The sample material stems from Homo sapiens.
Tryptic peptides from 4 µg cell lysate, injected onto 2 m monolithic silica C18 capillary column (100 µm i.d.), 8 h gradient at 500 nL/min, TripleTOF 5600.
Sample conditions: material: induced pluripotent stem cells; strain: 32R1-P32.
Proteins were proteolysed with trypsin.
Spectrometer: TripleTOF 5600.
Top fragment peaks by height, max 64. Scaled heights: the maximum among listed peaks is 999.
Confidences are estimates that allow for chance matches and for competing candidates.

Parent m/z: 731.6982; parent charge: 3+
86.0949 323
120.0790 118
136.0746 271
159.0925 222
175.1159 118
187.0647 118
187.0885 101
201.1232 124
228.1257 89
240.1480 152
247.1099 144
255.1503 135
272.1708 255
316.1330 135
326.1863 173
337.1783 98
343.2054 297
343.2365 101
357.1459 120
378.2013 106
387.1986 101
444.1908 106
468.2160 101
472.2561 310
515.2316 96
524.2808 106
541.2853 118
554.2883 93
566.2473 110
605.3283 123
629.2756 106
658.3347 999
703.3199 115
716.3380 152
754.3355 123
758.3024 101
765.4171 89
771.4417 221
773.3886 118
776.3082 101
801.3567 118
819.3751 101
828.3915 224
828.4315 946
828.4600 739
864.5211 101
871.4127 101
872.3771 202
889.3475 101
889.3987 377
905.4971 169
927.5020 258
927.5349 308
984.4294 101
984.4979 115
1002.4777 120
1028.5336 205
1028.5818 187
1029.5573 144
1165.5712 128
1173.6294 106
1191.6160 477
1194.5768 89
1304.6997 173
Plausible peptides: {"ADTSSAENILYTVGLWEAPR": "99%"}
Formula: C97H149N25O33 | Precursor mass error: -1.0 ppm | Share of listed intensity explained: 52% | Cleavages seen: 11 of 19 | From protein: Protein Shroom2 (SHROOM2, Q13796) | Protein positions: 227-246 | Order taken from the database: A1-N8, G14-L15
Annotated peaks: 658.3347 = y5 | 828.4315 = y7 | 1191.6160 = y10 | 889.3987 = b9 | 86.0949 = immonium L/I | 472.2561 = y4 | 343.2054 = y3 | 136.0746 = immonium Y | 927.5020 = y8 | 272.1708 = y2 | 159.0925 = immonium W | 1028.5336 = y9 | 872.3771 = b9-NH3 | 326.1863 = y3-NH3 | 1304.6997 = y11 | 201.1232 = internal TV | 357.1459 = b4-H2O | 1002.4777 = b10 | 175.1159 = y1 | 378.2013 = internal LYT | 758.3024 = b8-H2O | 776.3082 = b8